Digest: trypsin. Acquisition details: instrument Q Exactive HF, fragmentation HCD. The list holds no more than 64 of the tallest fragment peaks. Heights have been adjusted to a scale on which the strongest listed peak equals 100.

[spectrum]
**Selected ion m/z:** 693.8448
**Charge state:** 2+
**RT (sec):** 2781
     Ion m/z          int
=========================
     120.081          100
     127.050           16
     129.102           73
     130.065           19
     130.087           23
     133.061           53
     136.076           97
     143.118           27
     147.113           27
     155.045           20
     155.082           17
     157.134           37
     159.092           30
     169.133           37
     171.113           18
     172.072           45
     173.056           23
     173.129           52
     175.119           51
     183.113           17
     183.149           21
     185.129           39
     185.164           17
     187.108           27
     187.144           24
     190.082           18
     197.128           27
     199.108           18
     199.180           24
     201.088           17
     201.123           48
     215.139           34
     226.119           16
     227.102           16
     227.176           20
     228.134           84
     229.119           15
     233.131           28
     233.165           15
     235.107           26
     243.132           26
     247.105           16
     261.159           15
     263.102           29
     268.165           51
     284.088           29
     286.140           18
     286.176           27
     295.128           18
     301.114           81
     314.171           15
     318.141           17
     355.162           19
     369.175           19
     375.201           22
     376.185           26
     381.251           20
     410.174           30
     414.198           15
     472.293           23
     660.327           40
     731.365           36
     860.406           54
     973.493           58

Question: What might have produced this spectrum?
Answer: GNEIIEAPMAWR, 99%

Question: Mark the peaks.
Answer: 155.05 [b2-NH3]; 159.09 [immonium W]; 172.07 [b2]; 175.12 [y1]; 284.09 [b3-NH3]; 301.11 [b3]; 314.17 [int IEA]; 414.20 [b4]; 660.33 [y5]; 731.37 [y6]; 860.41 [y7]; 973.49 [y8]

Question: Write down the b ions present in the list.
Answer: b2, b3 and b4.

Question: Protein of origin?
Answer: Glycine amidinotransferase, mitochondrial (Gatm, Q9D964), residues 176 to 187.

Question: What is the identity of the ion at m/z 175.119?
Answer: The m/z 175.119 peak is y1, meaning the last residue (R), charge 1+.